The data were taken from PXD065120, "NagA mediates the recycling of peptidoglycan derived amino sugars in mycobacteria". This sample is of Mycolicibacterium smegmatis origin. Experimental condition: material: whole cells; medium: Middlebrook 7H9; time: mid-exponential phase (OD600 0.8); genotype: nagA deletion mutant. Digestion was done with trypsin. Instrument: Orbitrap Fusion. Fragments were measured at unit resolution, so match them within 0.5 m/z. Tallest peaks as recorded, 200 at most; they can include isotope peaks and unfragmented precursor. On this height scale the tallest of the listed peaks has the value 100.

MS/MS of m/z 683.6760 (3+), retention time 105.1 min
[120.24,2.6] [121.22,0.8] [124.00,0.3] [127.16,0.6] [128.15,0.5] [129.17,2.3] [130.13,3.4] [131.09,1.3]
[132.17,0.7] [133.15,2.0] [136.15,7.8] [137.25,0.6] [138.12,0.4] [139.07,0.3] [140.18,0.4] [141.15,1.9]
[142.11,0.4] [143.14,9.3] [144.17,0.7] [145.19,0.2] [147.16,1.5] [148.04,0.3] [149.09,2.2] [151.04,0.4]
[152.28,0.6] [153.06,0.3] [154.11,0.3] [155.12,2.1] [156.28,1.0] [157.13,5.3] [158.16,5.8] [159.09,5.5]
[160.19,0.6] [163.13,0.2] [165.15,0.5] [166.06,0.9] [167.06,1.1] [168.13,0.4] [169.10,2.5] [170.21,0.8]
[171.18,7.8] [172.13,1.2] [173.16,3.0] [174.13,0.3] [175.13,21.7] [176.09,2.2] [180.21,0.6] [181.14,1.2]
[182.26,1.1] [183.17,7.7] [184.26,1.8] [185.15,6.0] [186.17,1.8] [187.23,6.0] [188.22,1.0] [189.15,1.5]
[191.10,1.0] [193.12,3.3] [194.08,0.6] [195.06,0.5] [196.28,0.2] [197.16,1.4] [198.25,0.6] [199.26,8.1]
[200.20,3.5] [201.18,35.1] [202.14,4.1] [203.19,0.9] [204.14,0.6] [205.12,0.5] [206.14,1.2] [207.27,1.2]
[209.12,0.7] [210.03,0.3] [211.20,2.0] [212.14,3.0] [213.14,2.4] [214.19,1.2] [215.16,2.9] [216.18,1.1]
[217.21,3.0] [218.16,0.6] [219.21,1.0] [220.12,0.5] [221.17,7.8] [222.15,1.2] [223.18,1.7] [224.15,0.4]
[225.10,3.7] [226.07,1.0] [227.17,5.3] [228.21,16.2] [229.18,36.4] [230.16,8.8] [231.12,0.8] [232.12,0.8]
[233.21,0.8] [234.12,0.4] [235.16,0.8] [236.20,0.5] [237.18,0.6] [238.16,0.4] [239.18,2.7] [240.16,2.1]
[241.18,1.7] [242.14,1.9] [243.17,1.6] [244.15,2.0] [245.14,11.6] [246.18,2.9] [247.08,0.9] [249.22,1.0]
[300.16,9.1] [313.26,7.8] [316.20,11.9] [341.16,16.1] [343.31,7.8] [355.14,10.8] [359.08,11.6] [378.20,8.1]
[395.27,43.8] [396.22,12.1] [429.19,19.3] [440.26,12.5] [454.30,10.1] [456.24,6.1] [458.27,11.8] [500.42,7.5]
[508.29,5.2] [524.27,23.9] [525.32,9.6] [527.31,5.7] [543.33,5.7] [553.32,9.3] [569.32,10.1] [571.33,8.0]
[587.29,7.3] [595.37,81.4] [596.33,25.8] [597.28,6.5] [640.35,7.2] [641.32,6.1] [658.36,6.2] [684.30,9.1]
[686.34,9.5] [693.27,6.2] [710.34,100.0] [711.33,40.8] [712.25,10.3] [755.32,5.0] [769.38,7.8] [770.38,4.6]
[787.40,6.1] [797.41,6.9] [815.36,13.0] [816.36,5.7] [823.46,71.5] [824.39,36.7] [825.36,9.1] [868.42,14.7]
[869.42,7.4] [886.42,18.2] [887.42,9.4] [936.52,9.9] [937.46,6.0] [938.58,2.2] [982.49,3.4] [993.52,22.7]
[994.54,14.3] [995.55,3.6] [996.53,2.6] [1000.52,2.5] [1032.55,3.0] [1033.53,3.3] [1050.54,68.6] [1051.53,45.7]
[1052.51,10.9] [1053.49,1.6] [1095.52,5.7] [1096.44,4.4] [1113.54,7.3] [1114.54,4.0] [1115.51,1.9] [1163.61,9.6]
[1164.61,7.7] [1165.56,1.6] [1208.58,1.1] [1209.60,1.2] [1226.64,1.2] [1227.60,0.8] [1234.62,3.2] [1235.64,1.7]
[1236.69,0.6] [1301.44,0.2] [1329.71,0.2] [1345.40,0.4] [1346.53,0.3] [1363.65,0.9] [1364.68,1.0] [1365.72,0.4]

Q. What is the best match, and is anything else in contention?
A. VEAGTLDEALGGLLDAEGYR 0.99

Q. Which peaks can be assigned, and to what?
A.
* 136.15 = immonium Y
* 157.13 = y1-H2O
* 158.16 = y1-NH3
* 175.13 = y1
* 201.18 = a2
* 211.20 = b2-H2O
* 229.18 = b2
* 300.16 = b3
* 378.20 = y3-NH3
* 395.27 = y3
* 396.22 = y3 M+1
* 440.26 = b5-H2O
* 458.27 = b5
* 500.42 = b10++
* 524.27 = y4
* 525.32 = y4 M+1
* 553.32 = b6-H2O
* 571.33 = b6
* 595.37 = y5
* 596.33 = y5 M+1
* 686.34 = b7
* 693.27 = y6-NH3
* 710.34 = y6
* 711.33 = y6 M+1
* 797.41 = b8-H2O
* 815.36 = b8
* 816.36 = b8 M+1
* 823.46 = y7
* 824.39 = y7 M+1
* 868.42 = b9-H2O
* 869.42 = b9-H2O M+1
* 886.42 = b9
* 887.42 = b9 M+1
* 936.52 = y8
* 937.46 = y8 M+1
* 993.52 = y9
* 994.54 = y9 M+1
* 1032.55 = y10-H2O
* 1033.53 = y10-NH3
* 1050.54 = y10
* 1051.53 = y10 M+1
* 1095.52 = b12-H2O
* 1096.44 = b12-H2O M+1
* 1113.54 = b12
* 1114.54 = b12 M+1
* 1163.61 = y11
* 1164.61 = y11 M+1
* 1234.62 = y12
* 1235.64 = y12 M+1